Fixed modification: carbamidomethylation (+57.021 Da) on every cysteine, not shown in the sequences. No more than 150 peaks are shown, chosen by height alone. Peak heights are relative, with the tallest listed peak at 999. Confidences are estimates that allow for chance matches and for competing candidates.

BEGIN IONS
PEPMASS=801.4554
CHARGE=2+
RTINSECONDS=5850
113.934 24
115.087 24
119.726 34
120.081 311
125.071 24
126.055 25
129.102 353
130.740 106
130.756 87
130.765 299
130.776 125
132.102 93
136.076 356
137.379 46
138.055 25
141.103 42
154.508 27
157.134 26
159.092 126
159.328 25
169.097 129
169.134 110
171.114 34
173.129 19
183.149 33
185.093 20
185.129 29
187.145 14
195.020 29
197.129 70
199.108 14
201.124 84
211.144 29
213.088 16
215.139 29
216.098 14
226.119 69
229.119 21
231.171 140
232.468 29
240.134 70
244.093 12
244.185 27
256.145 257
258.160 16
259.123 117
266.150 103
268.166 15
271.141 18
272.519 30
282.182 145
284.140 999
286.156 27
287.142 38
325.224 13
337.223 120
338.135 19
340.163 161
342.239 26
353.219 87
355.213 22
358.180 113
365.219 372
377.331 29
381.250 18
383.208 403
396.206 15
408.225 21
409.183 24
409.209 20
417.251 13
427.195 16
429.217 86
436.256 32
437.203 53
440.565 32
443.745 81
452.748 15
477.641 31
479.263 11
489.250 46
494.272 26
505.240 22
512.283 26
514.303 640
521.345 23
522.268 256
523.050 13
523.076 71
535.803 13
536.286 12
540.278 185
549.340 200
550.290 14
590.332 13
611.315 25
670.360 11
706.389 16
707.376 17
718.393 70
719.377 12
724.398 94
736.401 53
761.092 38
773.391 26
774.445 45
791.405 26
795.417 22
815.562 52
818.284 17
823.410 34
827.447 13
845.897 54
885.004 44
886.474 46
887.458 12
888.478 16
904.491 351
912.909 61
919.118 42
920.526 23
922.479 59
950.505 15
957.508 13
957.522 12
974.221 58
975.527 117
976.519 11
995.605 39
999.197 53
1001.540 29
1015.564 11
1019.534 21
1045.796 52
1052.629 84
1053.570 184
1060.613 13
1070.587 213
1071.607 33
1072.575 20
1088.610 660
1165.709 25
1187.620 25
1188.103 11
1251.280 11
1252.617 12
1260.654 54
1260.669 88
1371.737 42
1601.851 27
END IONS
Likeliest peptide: ALPAPVPGANSIPWVL
Conf.: confident, 99%
Formula: C77H120N18O19 | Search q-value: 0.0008 | Neutral mass: 1600.896 Da | Residues whose order the peaks leave open: A1-L2, P5-V6, P7-A9, N10-S11
Assigned peaks: {"132.102": "y1+", "157.134": "a2+", "159.092": "imm W", "185.129": "b2+", "226.119": "int. PGA", "231.171": "y2+", "266.150": "int. PAP", "268.166": "int. APV", "282.182": "b3+", "325.224": "a4+", "340.163": "int. PGAN", "353.219": "b4+", "365.219": "int. PAPV", "383.208": "int. PWV", "417.251": "y3+", "427.195": "int. PGANS", "514.303": "y4+", "521.345": "a6+", "536.286": "int. PVPGAN", "540.278": "int. PGANSI", "549.340": "b6+", "774.445": "b9+", "957.522": "b11-H2O+", "975.527": "b11+", "1053.570": "y10+", "1060.613": "a12+", "1088.610": "b12+", "1371.737": "b14+"}

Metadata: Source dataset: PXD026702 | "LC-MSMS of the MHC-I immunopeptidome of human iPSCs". The biological material was derived from Homo sapiens. The experiment did not involve protease digestion of the sample. Instrument = Q Exactive HF.